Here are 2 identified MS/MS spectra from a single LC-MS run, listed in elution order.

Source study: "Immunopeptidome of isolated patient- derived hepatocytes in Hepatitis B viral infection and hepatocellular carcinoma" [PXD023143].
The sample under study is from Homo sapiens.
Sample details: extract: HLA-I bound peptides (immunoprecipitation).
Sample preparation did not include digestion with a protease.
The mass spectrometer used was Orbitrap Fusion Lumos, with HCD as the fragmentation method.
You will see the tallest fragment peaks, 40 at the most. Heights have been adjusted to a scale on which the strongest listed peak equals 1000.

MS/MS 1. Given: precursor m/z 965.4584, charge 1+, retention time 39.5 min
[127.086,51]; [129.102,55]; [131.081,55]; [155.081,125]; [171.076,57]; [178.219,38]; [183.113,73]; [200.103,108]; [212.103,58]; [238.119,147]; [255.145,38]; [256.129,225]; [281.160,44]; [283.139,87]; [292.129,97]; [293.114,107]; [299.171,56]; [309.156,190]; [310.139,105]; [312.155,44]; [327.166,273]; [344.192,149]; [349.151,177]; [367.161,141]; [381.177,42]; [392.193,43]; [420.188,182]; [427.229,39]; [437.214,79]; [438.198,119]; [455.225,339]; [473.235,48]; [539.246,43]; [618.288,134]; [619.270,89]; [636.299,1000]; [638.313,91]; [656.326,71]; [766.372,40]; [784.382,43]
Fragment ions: 310.139 -> y2, 367.161 -> y3, 438.198 -> y4, 656.326 -> b7, 784.382 -> b8, 292.129 -> y2-H2O, 349.151 -> y3-H2O, 420.188 -> y4-H2O, 638.313 -> b7-H2O, 766.372 -> b8-H2O
Leading candidate: VELADAGQY [probable]
PTMs: none | Share of listed intensity explained: 22% | Cleavages seen: 4 of 8 | Precursor neutral mass: 964.451 Da | Order not fixed by the main ion series: V1-D5

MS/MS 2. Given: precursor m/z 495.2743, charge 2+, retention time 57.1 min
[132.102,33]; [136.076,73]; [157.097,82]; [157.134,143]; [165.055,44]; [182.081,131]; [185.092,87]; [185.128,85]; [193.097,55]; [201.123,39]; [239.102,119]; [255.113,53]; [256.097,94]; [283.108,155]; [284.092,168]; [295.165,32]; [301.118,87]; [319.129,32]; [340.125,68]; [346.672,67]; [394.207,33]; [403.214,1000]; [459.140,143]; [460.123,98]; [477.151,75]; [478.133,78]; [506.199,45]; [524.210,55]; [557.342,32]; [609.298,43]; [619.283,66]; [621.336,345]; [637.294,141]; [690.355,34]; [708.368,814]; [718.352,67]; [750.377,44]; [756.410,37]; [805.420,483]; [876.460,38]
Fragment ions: 132.102 -> y1, 621.336 -> y5, 708.368 -> y6, 805.420 -> y7, 403.214 -> y7++, 876.460 -> y8, 185.128 -> b2, 690.355 -> y6-H2O, 394.207 -> y7-H2O++, 157.134 -> a2, 157.097 -> internal PS-CO, 185.092 -> internal PS
Leading candidate: LAPSGFREL [confident]
PTMs: none | Share of listed intensity explained: 60% | Cleavages seen: 5 of 8 | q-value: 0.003 | Precursor neutral mass: 988.534 Da | Order not fixed by the main ion series: G5-E8